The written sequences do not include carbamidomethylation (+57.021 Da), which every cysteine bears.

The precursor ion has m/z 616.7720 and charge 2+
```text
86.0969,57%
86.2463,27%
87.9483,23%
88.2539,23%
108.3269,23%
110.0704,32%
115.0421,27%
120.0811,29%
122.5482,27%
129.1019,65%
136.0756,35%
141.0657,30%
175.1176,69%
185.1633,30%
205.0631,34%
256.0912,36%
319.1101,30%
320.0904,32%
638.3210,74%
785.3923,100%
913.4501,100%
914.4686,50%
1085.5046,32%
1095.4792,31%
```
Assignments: y6 = 785.39, y8 = 913.45, y5 = 638.32, y1 = 175.12, b3-CH4SO = 256.09, imm Y = 136.08, b2 = 205.06, b3 = 320.09, y10 = 1085.50, b2-CH4SO = 141.07, imm F = 120.08
Sequence: M[Oxidation]GDGAFSNVYR
Confidence: 99%
Formula: C52H77N15O18S
Monoisotopic mass: 1231.5292 Da
Error: +0.2 ppm
Species: Aspergillus brasiliensis
Observed mass: 1231.529 Da
Order not shown by the fragments: G4-A5, S7-Y10

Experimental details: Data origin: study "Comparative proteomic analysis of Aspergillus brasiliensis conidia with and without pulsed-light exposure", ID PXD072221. The sample material stems from Aspergillus brasiliensis CBS 101740. Experimental condition: strain: CBS 101740; material: conidia; treatment: untreated control; dose: 0 J/cm2. Protease used: trypsin. Measurements were performed with Q Exactive HF as the instrument.